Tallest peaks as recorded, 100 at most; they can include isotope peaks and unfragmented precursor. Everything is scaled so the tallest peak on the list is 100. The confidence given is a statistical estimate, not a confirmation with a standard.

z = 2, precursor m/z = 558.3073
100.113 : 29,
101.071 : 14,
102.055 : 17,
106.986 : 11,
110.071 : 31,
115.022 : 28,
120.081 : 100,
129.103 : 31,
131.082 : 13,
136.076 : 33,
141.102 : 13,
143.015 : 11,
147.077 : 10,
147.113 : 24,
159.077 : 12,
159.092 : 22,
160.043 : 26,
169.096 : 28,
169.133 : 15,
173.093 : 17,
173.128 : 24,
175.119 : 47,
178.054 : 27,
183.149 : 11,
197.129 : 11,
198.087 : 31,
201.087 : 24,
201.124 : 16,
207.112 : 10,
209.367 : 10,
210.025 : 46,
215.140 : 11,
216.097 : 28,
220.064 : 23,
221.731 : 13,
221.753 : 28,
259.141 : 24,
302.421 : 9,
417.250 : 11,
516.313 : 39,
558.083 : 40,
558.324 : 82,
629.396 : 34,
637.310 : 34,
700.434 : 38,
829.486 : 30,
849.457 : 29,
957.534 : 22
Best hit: ASGAEALVLER
Confidence: 99%
Modified residues: none | Formula: C47H82N14O17 | Monoisotopic mass: 1114.5982 Da | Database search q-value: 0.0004 | Measured neutral mass: 1114.600 Da | Order not fixed by the main ion series: A1-S2, A4-E5, V8-E10
Fragment assignments:
| m/z | ion |
|---|---|
| 175.119 | y1 |
| 516.313 | y4 |
| 629.396 | y5 |
| 700.434 | y6 |
| 957.534 | y9 |
| 159.077 | b2 |
| 216.097 | b3 |
| 198.087 | b3-H2O |
| 131.082 | a2 |
| 102.055 | Imm-E |

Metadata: Cleavage enzyme: trypsin. Measurements were performed with Orbitrap Fusion as the instrument. The software merged each recognised isotope cluster into one peak at charge 1.